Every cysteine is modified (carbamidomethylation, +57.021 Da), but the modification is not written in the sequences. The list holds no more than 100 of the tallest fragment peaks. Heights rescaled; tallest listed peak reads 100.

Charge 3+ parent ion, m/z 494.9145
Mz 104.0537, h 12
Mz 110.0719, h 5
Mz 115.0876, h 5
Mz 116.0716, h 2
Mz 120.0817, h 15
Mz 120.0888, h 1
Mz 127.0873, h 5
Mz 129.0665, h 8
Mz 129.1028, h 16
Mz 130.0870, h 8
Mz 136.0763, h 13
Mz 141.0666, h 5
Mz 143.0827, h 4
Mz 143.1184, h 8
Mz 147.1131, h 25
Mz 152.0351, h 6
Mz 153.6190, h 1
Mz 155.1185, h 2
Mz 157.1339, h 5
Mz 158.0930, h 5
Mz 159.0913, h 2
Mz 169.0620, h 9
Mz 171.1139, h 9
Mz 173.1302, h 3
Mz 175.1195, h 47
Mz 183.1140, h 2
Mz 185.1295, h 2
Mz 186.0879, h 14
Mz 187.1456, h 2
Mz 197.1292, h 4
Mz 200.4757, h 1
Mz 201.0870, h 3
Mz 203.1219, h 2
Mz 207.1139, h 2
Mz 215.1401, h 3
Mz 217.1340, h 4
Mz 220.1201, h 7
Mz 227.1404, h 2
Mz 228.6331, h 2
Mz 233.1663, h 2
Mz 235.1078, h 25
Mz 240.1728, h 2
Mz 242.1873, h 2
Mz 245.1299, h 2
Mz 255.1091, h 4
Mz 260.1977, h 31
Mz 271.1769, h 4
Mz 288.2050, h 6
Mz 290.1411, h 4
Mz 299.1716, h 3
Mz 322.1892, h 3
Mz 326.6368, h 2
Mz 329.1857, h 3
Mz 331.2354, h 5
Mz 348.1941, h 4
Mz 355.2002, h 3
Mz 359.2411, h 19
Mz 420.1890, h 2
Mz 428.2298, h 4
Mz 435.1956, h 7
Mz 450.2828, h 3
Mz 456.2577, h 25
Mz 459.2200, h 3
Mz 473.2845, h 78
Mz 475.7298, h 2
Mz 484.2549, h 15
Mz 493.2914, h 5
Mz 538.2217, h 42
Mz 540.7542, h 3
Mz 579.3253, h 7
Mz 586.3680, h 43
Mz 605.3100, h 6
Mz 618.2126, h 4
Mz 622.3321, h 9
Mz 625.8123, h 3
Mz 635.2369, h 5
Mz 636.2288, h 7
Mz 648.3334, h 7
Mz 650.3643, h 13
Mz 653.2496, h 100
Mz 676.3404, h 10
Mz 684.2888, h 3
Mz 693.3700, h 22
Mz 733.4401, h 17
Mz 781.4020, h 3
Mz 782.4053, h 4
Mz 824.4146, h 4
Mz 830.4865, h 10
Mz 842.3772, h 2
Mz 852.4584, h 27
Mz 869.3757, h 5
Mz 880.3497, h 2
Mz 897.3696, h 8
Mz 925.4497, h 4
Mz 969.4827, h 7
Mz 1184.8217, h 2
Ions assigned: {"y1": 175.12, "y2": 288.21, "y3": 359.24, "y4": 473.28, "y5": 586.37, "y6": 733.44, "y7": 830.49, "y8": 969.48, "b2": 186.09, "b6": 653.25, "b8": 897.37, "y2-17": 271.18, "y4-17": 456.26, "y4-17^2": 228.63, "y9-17^2": 540.75, "b2-17": 169.06, "b3-18": 255.11, "b6-18": 635.24, "b6-17": 636.23, "b8-17": 880.35, "a2": 158.09, "a8": 869.38, "AL-28 internal": 157.13, "AL internal": 185.13, "PF-28 internal": 217.13, "PF internal": 245.13, "LNA internal": 299.17, "QSL internal": 329.19, "imm. F": 120.08}
Putative IDs:
#1 GQSLQDPFLNALR, carrying an aluminium ion in place of three protons (+23.958 Da) at an undetermined site, high, 90%
Species: Enterobacter cloacae; Measured neutral mass: 1481.722 Da

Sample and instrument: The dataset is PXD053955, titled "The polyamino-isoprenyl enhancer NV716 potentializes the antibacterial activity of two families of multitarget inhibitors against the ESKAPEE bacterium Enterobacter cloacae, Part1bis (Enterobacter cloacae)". Sample from Enterobacter cloacae. Recorded for this sample: strain: ATCC 23355; material: cell lysate; extract: streptavidin enrichment of click-labelled proteins. Protease: trypsin. Instrument | Q Exactive Plus. The peak lists were processed by MaxQuant, which moves fragments of known charge to their 1+ m/z.